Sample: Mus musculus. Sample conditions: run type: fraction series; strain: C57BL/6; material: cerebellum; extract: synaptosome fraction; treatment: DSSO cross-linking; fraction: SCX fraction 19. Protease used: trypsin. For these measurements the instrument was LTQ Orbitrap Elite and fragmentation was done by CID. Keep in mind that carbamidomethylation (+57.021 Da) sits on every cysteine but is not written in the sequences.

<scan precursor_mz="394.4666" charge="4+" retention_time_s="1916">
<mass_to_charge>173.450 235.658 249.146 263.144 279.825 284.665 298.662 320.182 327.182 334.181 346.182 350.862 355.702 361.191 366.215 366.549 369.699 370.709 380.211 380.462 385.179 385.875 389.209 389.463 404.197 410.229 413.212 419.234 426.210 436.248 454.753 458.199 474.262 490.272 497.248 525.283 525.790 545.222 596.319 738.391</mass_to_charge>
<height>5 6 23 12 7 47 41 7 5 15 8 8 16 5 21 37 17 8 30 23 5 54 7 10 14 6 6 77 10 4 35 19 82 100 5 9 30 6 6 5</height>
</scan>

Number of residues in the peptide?
A total of 15 residues.

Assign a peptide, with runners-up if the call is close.
GPDRVAAAPPRQPDK
ID confidence: almost certain

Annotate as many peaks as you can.
- b5^2+, 263.144
- y7^3+, 279.825
- b6^2+, 298.662
- y9^3+, 327.182
- b7^2+, 334.181
- y10^3+, 350.862
- b8-NH3^2+, 361.191
- b8^2+, 369.699
- y6^2+, 370.709
- y14^4+, 380.211
- y14^4+ isotope, 380.462
- y7-H2O^2+, 410.229
- y7^2+, 419.234
- b4, 426.210
- y8^2+, 454.753
- y13^3+, 474.262
- y9^2+, 490.272
- int. RQPD, 497.248
- b5, 525.283
- y10^2+, 525.790
- b6, 596.319
- b8, 738.391